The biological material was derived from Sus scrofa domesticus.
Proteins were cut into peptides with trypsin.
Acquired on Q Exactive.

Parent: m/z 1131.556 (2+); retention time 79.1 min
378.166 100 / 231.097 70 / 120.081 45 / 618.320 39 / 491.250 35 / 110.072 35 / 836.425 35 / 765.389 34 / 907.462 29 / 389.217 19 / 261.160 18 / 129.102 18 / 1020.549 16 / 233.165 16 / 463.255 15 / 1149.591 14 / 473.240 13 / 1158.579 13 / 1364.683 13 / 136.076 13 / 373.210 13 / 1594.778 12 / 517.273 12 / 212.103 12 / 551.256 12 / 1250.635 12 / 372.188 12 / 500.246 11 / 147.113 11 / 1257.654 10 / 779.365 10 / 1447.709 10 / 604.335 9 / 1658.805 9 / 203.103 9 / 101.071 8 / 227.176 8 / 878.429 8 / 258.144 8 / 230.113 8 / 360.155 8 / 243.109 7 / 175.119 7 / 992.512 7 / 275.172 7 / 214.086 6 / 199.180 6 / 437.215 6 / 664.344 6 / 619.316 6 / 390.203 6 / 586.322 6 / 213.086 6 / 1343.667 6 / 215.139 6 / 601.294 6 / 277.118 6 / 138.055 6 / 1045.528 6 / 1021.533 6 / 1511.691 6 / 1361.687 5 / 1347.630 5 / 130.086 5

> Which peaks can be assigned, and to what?
101.071: immonium Q; 120.081: immonium F; 129.102: y1-H2O; 130.086: y1-NH3; 147.113: y1; 199.180: int LI-CO; 203.103: a2; 212.103: int TQ-H2O; 213.086: b2-H2O; 227.176: int LI; 230.113: int TQ; 231.097: b2; 233.165: int FL-CO; 243.109: int QN; 258.144: y2-NH3; 261.160: int FL; 275.172: y2; 277.118: int EF; 360.155: b3-H2O; 372.188: y3-NH3; 378.166: b3; 389.217: y3; 390.203: int EFL; 463.255: a4; 473.240: b4-H2O; 491.250: b4; 500.246: y4-NH3; 517.273: y4; 586.322: b5-H2O; 601.294: y5-NH3; 604.335: b5; 618.320: y5; 765.389: y6; 836.425: y7; 907.462: y8; 1020.549: y9; 1149.591: y10; 1250.635: y11; 1364.683: y12; 1447.709: y13-CH4SO; 1594.778: y14-CH4SO

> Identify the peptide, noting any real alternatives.
TEFLIFM(ox)NTELAAFTQNQK (99%)

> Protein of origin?
Protein S100-A11 (S100A11, P31950), residues 35 to 53.

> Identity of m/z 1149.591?
The ion observed at m/z 1149.591 is y10. It represents the last 10 residues (ELAAFTQNQK), charge 1+.

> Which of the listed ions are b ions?
b2, b3, b4 and b5.

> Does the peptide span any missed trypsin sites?
Missed sites: 0.